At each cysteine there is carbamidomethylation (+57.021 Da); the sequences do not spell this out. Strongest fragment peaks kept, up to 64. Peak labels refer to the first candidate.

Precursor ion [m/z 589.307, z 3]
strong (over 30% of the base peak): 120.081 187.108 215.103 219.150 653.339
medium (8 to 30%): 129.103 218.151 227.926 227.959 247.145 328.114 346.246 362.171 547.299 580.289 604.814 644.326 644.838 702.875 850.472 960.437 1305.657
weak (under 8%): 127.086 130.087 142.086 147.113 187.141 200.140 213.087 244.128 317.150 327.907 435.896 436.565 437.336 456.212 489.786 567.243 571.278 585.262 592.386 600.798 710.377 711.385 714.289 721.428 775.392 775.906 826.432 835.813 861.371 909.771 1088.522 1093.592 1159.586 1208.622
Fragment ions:
* 653.339 = y11(2+)
* 187.108 = a2
* 120.081 = F immonium
* 215.103 = b2
* 219.150 = VF-28 internal
* 362.171 = b3
* 129.103 = y1-18
* 1305.657 = y11
* 644.326 = y11-18(2+)
* 547.299 = y9(2+)
* 702.875 = y12(2+)
* 604.814 = y10(2+)
* 218.151 = y2
* 850.472 = y7
* 328.114 = PDD internal
* 247.145 = VF internal
* 346.246 = y3
* 147.113 = y1
* 721.428 = y6
* 456.212 = PDDK internal
* 1208.622 = y10
* 213.087 = PD internal
* 1093.592 = y9
* 200.140 = y2-18
* 130.087 = y1-17
* 489.786 = y8(2+)
* 592.386 = y5
* 244.128 = DK internal
Hits: {"DVFVPDDKEEFVKAK": 0.99}
Modifications: none | Chemical formula: C81H124N18O26 | Theoretical neutral mass: 1764.8934 Da | Cleavages seen: 12 of 14 | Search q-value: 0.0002 | Precursor neutral mass: 1764.899 Da | Residues whose order the peaks leave open: D1-V2, F11-V12

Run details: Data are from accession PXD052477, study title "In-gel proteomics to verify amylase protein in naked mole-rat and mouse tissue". Species in the dataset: Mus musculus and Heterocephalus glaber. Sample details: extract: in-gel tryptic digest. The digesting enzyme was trypsin. The instrument in this experiment was Orbitrap Exploris 480; ions were fragmented by HCD.